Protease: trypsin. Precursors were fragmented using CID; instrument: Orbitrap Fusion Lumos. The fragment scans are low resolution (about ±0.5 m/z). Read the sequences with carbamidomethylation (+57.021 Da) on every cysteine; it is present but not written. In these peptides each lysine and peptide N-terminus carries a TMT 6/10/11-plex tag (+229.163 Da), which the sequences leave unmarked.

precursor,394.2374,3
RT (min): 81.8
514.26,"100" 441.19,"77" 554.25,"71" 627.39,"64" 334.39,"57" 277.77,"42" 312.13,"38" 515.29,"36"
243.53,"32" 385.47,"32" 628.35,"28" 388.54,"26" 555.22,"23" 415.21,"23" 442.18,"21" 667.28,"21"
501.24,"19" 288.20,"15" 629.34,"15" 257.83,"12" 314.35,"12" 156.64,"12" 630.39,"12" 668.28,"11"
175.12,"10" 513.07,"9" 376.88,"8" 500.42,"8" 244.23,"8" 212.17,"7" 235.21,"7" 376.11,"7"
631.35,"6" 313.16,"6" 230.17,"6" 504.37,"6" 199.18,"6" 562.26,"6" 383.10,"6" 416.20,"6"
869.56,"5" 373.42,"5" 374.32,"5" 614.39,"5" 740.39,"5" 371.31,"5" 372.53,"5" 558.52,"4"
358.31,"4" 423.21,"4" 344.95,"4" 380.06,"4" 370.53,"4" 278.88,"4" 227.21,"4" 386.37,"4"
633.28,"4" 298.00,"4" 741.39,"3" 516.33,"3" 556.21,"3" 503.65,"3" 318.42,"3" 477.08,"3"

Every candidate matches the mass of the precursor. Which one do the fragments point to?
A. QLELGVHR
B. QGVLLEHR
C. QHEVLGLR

The answer is B. Matched b and y ions: 6 for A, 15 for B and 7 for C.

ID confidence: 99%
Fragment assignments: 175.12 [y1], 312.13 [y2], 156.64 [y2++], 441.19 [y3], 554.25 [y4], 277.77 [y4++], 667.28 [y5], 334.39 [y5++], 358.31 [b1], 415.21 [b2], 514.26 [b3], 257.83 [b3++], 627.39 [b4], 314.35 [b4++], 740.39 [b5], 869.56 [b6], 423.21 [y3-H2O], 388.54 [prec-H2O+++], 416.20 [b2 isotope], 442.18 [y3 isotope], 515.29 [b3 isotope], 555.22 [y4 isotope], 628.35 [b4 isotope], 668.28 [y5 isotope]